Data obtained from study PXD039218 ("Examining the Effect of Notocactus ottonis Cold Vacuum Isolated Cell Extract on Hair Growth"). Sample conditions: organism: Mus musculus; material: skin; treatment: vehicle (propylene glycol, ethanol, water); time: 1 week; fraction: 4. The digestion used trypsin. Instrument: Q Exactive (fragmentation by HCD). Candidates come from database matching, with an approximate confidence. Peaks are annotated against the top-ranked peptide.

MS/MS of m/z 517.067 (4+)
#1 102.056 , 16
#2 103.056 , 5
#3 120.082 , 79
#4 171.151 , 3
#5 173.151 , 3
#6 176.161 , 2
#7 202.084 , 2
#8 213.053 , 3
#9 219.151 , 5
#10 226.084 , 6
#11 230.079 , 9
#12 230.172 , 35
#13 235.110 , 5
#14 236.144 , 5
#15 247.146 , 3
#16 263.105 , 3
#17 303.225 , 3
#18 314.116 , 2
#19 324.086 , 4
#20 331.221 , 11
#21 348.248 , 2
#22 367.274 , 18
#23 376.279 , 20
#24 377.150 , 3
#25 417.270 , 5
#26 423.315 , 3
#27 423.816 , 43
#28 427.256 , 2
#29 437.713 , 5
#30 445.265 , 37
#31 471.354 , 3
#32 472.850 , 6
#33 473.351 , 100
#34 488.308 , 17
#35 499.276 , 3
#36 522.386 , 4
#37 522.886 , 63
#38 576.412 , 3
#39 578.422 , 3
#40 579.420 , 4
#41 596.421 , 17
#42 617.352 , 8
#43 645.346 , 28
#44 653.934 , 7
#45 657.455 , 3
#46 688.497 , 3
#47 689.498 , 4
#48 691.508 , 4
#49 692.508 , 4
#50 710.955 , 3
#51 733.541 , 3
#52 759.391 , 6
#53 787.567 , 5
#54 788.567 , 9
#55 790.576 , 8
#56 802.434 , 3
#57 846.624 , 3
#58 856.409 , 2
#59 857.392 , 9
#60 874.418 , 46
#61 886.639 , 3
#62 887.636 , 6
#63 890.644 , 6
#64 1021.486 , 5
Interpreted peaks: 102.06 imm E, 120.08 imm F, 202.08 internal ND-CO, 219.15 internal FV-CO, 230.08 internal ND, 230.17 tag ion, 235.11 internal DF-CO, 247.15 internal FV, 263.11 internal DF, 303.23 a1, 331.22 b1, 367.27 y2²⁺, 376.28 y1, 377.15 internal NDF, 417.27 a2, 423.82 y3²⁺, 427.26 b2-H2O, 445.27 b2, 471.35 internal LK(tmt), 473.35 y4²⁺, 488.31 a3, 499.28 b3-NH3, 522.89 y5²⁺, 596.42 y6²⁺, 617.35 a4, 645.35 b4, 653.93 y7²⁺, 710.96 y8²⁺, 733.54 y2, 759.39 b5, 846.62 y3, 856.41 b6-H2O, 857.39 b6-NH3, 874.42 b6, 1021.49 b7
First choice: (tmt)-TNAENDFVVLK(tmt)K(tmt) [99%]
Modifications: a TMT 6/10/11-plex tag on the N-terminus, a TMT 6/10/11-plex tag on K11 and a TMT 6/10/11-plex tag on K12; Elemental formula: C85[13C]12H160N19[15N]3O26; Monoisotopic mass: 2064.2188 Da; Bonds covered: 10 of 11; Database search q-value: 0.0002; Protein match: Keratin, type II cytoskeletal 1b (Krt77, Q6IFZ6); Position in protein: 265-276; Neutral mass: 2064.239 Da; Order not fixed by the main ion series: A3-E4